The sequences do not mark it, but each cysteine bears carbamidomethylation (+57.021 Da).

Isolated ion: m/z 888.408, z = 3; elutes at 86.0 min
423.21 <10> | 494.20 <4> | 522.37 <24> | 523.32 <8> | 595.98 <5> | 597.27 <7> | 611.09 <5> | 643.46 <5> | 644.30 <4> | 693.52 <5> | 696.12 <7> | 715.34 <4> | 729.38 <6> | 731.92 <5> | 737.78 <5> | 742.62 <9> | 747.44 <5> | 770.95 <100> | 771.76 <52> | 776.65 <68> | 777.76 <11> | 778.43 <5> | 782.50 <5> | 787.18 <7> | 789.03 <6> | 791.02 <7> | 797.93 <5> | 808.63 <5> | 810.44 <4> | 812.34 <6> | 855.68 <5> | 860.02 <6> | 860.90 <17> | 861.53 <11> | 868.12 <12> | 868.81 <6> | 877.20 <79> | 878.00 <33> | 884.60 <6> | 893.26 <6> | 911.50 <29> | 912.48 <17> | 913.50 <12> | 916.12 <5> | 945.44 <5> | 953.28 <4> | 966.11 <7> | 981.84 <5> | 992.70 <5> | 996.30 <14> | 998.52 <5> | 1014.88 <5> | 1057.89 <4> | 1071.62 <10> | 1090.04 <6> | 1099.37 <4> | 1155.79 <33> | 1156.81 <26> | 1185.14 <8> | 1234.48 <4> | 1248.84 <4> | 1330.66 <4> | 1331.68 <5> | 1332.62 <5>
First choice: HSVVVPYEPPEVGSDCTTIHYNY, confident
Mods: only the fixed ones | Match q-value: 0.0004 | From protein: Cellular tumor antigen p53 (TP53, P04637) | Residues: 214-236 | Organism: Homo sapiens | Termini: one end was not made by the enzyme
Annotation: 770.95 -> y(13)-H2O(2+), 877.20 -> b(16)(2+) or y(15)(2+), 911.50 -> y(7) or b(8), 522.37 -> b(5), 868.12 -> b(16)-H2O(2+) or y(15)-H2O(2+), 423.21 -> b(4), 1071.62 -> y(18)(2+) or y(8), 523.32 -> b(5) iso1, 782.50 -> b(7), 715.34 -> y(12)(2+), 1330.66 -> y(11), 810.44 -> y(6)

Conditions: Sample organism: Homo sapiens. Conditions of this sample: strain: HEK293 Flp-In T-REx; material: centrosome-nucleus complexes; extract: streptavidin pull-down (BioID). The enzyme used for digestion was trypsin. Run on Orbitrap Fusion, fragmented with CID. Fragment tolerance: 0.5 m/z.